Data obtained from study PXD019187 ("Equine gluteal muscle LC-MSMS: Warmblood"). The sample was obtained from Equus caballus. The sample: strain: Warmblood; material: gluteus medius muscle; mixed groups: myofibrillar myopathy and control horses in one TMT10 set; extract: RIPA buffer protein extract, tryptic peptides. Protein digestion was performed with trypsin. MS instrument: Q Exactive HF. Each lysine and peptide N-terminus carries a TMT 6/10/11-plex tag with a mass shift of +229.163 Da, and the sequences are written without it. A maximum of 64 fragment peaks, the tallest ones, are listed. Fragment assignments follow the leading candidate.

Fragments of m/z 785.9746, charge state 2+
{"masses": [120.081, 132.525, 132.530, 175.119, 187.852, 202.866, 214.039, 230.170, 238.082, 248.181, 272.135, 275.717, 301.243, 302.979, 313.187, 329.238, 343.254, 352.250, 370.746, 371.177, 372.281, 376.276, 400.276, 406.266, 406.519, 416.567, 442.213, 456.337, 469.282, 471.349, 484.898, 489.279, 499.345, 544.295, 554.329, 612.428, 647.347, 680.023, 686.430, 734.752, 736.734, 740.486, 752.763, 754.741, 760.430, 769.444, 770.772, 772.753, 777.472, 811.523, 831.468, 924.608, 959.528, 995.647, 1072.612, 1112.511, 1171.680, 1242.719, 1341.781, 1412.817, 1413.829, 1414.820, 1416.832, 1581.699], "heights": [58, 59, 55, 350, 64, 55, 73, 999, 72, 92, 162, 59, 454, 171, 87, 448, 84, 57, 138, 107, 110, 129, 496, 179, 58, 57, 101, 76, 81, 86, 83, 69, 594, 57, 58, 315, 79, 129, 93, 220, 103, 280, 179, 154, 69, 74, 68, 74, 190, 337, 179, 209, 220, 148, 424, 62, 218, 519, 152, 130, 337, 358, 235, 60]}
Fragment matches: {"y1+": 175.119, "y4+": 489.279, "y6+": 647.347, "y7+": 760.430, "y8+": 831.468, "y9+": 959.528, "y10+": 1072.612, "y11+": 1171.680, "y12+": 1242.719, "b1+": 329.238, "b2+": 400.276, "b3+": 499.345, "b4+": 612.428, "b5+": 740.486, "b6+": 811.523, "b7+": 924.608, "b8+": 995.647, "y2-NH3+": 272.135, "a1+": 301.243, "a2+": 372.281, "a3+": 471.349, "prec-NH3++": 777.472, "int LQA": 313.187, "intact tag": 230.170}
What it could be:
* VAVLQALASTVNR (confidence 99%)
Molecular formula: C66[13C]4H124N19[15N]O20
Precursor error: -3.7 ppm
Matched intensity: 61%
Bonds covered: 10 of 12
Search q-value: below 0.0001
Order not shown by the fragments: T10-N12